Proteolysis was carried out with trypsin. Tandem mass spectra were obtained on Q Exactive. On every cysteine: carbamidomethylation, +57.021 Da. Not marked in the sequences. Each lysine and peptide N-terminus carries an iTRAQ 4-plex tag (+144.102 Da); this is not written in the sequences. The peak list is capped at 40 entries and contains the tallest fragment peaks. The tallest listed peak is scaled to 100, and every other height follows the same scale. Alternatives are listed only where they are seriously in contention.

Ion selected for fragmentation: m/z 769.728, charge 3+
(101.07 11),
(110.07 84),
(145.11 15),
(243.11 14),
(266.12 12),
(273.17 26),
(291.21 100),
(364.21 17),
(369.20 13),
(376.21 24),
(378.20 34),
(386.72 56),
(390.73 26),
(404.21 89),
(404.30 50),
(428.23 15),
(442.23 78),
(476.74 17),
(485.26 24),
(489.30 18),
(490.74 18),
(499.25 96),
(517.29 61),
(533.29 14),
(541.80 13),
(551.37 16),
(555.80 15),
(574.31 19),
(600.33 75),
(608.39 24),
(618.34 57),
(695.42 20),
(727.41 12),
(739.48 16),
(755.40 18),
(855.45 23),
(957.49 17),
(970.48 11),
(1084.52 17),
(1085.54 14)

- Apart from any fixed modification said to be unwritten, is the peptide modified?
  No modification to report.

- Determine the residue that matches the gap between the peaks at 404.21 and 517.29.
  The difference is 113.08, which corresponds to leucine or isoleucine (L/I), residue mass 113.08.

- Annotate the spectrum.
  m/z 291.21: y1 +K
m/z 404.30: y2 +I
m/z 551.37: y3 +F
m/z 608.39: y4 +G
m/z 695.42: y5 +S
m/z 855.45: y6 +C
m/z 970.48: y7 +D
m/z 1084.52: y8 +N
m/z 273.17: b2 +GA
m/z 404.21: b3 +M
m/z 517.29: b4 +I
m/z 618.34: b5 +T
m/z 755.40: b6 +H
m/z 378.20: b6++
m/z 442.23: b7++ +Q
m/z 499.25: b8++ +N
m/z 555.80: b9++ +I
m/z 600.33: b5-H2O
m/z 369.20: b6-H2O++
m/z 490.74: b8-NH3++
m/z 376.21: a3
m/z 489.30: a4
m/z 727.41: a6
m/z 243.11: int QN
m/z 266.12: int HQ
m/z 101.07: imm(Q)
m/z 110.07: imm(H)
m/z 145.11: intact tag

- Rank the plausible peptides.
  1) GAMITHQNIINDCSGFIK - near certain

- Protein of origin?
  Long-chain-fatty-acid--CoA ligase 1 (Acsl1, P41216), residues 286 to 303.

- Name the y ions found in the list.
  y1, y2, y3, y4, y5, y6, y7 and y8.

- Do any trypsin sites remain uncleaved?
  Zero.